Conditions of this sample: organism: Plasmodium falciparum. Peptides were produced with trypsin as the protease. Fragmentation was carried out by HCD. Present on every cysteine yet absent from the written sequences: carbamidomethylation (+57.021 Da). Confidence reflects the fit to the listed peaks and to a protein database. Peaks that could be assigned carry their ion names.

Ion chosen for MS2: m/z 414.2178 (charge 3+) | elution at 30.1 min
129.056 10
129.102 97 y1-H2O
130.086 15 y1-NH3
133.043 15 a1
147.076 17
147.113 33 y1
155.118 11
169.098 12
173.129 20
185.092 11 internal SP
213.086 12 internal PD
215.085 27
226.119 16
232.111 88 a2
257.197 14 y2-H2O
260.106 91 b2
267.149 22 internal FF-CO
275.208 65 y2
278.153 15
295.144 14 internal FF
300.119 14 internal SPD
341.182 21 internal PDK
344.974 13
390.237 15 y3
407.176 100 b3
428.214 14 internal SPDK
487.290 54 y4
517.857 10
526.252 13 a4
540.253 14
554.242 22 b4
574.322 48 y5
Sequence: CVFFISPDKK
Probability: 0.99
Next best: n/a
Precursor mass error: -0.5 ppm
Intensity explained: 82%
Backbone bonds with an ion: 8 of 9